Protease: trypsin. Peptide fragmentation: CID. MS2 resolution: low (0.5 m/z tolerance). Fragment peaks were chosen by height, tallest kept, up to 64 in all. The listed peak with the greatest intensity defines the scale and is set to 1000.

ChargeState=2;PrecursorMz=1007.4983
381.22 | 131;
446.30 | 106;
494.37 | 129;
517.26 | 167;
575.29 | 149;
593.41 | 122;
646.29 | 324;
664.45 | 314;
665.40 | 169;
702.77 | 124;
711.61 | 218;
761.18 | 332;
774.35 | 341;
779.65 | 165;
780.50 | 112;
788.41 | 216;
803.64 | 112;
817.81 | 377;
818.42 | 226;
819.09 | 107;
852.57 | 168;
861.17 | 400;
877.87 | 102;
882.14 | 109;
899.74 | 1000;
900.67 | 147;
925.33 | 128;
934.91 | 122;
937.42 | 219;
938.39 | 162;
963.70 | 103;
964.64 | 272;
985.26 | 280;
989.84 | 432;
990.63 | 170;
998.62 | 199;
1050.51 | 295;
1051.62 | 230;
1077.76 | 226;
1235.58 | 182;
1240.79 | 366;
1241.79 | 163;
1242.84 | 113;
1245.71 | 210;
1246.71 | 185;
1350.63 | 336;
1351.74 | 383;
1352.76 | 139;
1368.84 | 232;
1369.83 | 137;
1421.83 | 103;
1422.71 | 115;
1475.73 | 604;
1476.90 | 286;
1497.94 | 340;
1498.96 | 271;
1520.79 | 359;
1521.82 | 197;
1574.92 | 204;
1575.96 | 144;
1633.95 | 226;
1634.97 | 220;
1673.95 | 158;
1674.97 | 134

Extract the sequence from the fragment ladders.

The precursor has m/z 1007.4983 and charge 2+, which gives a neutral mass of 2012.982 Da.

The y ions, taken from the C-terminus, build up from water plus a proton (19.018):
y? 381.22: +362.20 = an open gap
y? 494.37: +113.15 = L/I
y? 593.41: +99.04 = V
y? 664.45: +71.04 = A
y? 779.65: +115.20 = D
y? 964.64: +184.99 = K(+57.02)
y? 1077.76: +113.12 = L/I
y? 1240.79: +163.03 = Y
y? 1368.84: +128.05 = K/Q
y? 1497.94: +129.10 = E
y? 1634.97: +137.03 = H
End of the y ladder to MH+: 379.02 = an open gap

b ladder, read from the N-terminal end, beginning with a proton (1.007):
b? 517.26: +516.25 = an open gap
b? 646.29: +129.03 = E
b? 774.35: +128.06 = K/Q
b? 937.42: +163.07 = Y
b? 1050.51: +113.09 = L/I
b? 1235.58: +185.07 = K(+57.02)
b? 1350.63: +115.05 = D
b? 1421.83: +71.20 = A
b? 1520.79: +98.96 = V
b? 1633.95: +113.16 = L/I
The gap from the last b ion to the whole peptide (MH+, less water) is 362.03, which corresponds to an open gap

These singly charged ions give only part of the sequence: <379.02>HE(K/Q)YLK[Carbamidomethyl]DAVL<362.20>. L = Leu or Ile.

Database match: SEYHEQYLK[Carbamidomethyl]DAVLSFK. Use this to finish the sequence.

- SEY: calculated 379.138, observed 379.02
- SFK: calculated 362.195, observed 362.20
The peptide's calculated mass is 2012.984 Da.

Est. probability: 0.85
What each peak is:
| m/z | ion |
|---|---|
| 381.22 | y3 |
| 494.37 | y4 |
| 593.41 | y5 |
| 664.45 | y6 |
| 779.65 | y7 |
| 964.64 | y8 |
| 1077.76 | y9 |
| 1240.79 | y10 |
| 1368.84 | y11 |
| 1497.94 | y12 |
| 1634.97 | y13 |
| 899.74 | y14^2 |
| 517.26 | b4 |
| 646.29 | b5 |
| 774.35 | b6 |
| 937.42 | b7 |
| 1050.51 | b8 |
| 1235.58 | b9 |
| 1350.63 | b10 |
| 1421.83 | b11 |
| 711.61 | b11^2 |
| 1520.79 | b12 |
| 761.18 | b12^2 |
| 1633.95 | b13 |
| 861.17 | b14^2 |
| 817.81 | b13^2 or y13^2 |
| 998.62 | p-H2O^2 |
| 665.40 | y6 13C |
| 938.39 | b7 13C |
| 1051.62 | b8 13C |
| 1241.79 | y10 13C |
| 1369.83 | y11 13C |
| 1422.71 | b11 13C |
| 1498.96 | y12 13C |
| 1521.82 | b12 13C |